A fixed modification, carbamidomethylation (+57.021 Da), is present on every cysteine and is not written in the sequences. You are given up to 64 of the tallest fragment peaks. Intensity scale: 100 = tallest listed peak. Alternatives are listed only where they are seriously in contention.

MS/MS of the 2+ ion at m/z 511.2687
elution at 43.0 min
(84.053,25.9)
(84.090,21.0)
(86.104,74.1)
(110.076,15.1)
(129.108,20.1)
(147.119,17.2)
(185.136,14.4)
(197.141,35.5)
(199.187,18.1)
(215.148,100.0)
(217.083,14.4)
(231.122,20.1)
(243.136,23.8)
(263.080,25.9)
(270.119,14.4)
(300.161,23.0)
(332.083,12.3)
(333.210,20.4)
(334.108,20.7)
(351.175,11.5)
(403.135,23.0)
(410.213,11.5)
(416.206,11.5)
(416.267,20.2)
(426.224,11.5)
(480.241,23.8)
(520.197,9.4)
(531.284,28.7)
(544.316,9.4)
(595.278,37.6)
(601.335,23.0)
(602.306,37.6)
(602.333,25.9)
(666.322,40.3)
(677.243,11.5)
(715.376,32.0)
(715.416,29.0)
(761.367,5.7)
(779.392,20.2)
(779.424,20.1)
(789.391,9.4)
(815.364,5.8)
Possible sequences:
1. ELLADM(+15.99)SVK: 99%
Modifications: oxidation on M6 | Matched intensity: 17% | Bond coverage: 5 of 8 | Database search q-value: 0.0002 | Residues the ladder does not order: E1-L2, S7-K9
Assignments:
* 243.136 = b2
* 333.210 = y3
* 480.241 = y4
* 595.278 = y5
* 666.322 = y6
* 779.392 = y7

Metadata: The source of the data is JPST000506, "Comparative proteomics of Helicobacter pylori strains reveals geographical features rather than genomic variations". Conditions of this sample: organism: Helicobacter pylori. Protein digestion was performed with trypsin.